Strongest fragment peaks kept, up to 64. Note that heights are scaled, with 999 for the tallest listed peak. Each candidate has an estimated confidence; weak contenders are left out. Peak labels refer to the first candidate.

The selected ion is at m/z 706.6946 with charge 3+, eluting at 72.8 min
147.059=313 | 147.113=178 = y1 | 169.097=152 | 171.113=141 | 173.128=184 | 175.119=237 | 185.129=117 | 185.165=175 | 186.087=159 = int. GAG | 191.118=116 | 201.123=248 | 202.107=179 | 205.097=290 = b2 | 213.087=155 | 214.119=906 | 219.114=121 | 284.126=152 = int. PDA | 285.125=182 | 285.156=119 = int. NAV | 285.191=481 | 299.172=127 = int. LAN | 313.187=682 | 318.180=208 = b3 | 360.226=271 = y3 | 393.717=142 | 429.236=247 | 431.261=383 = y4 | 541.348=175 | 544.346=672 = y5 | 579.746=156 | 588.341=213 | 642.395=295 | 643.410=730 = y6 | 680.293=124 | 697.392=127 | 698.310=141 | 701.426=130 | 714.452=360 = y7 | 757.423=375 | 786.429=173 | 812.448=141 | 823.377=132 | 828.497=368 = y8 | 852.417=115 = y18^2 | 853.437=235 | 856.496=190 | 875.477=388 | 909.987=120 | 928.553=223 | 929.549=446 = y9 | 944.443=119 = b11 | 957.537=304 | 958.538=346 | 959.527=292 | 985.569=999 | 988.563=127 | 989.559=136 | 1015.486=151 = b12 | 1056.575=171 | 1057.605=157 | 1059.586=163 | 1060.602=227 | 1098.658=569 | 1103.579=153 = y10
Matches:
#1 FGLPDATGAGGAC(+71.04)TNAVLANVK: high, 90%
Elemental formula: C91H148N26O30S
Calculated monoisotopic mass: 2117.0575 Da
Mass error: +2.1 ppm
Matched intensity: 30%
Protein match: Metacaspase (Esi_0024_0077, D8LJ59)
Taxon: Ectocarpus siliculosus
Precursor neutral mass: 2117.062 Da

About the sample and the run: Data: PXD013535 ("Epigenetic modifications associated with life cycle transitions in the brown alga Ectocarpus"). The material is from Ectocarpus siliculosus. The sample: strain: Ec32; material: histones from isolated nuclei; extract: acid-extracted histones, SDS-PAGE gel band, protease digest. The peptides result from digestion with trypsin. Setup: Q Exactive HF-X, HCD.